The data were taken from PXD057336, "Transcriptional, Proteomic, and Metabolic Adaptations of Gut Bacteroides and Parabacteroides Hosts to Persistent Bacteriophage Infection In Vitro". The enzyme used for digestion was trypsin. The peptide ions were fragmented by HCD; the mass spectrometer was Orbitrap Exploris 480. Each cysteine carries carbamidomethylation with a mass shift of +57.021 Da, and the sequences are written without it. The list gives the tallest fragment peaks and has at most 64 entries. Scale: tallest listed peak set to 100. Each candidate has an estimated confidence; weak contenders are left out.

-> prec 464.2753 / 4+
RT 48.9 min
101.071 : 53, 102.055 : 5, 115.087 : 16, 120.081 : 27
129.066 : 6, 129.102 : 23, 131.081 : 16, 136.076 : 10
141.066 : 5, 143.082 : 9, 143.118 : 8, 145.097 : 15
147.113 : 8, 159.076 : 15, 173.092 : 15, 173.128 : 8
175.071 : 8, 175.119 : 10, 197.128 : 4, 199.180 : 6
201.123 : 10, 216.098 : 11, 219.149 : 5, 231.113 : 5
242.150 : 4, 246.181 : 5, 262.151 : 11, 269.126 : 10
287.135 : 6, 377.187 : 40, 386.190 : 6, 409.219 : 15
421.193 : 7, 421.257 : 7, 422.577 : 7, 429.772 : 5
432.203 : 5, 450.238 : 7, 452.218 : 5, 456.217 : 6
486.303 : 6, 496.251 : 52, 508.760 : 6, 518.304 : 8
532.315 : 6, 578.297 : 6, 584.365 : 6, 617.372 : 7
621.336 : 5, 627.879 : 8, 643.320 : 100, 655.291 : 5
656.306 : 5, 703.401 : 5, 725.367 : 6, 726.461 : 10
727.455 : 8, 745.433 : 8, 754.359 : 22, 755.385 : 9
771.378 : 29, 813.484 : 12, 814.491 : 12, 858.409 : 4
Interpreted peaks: 101.07 immonium Q, 115.09 a_2, 175.12 y_1, 143.08 b_2, 518.30 y_5, 627.88 y_12^2, 745.43 y_7, 617.37 y_6, 486.30 y_9^2, 584.37 y_11^2, 703.40 b_14-18^2, 102.06 immonium E, 242.15 b_3
Call: AAVETKSPVILQVSKGAR
Match confidence: probable
Other candidates: none in contention
Elemental formula: C81H144N24O25
Matched intensity: 18%
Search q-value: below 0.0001
Neutral mass: 1853.072 Da
Order taken from the database: E4-K6, P8-V9, S14-A17
Likely co-fragmented peptide: ASQFSFSR (2+, m/z 465.23): 159.08 b_2, 262.15 y_2, 287.14 b_3, 409.22 y_3, 496.25 y_4, 643.32 y_5, 771.38 y_6, 858.41 y_7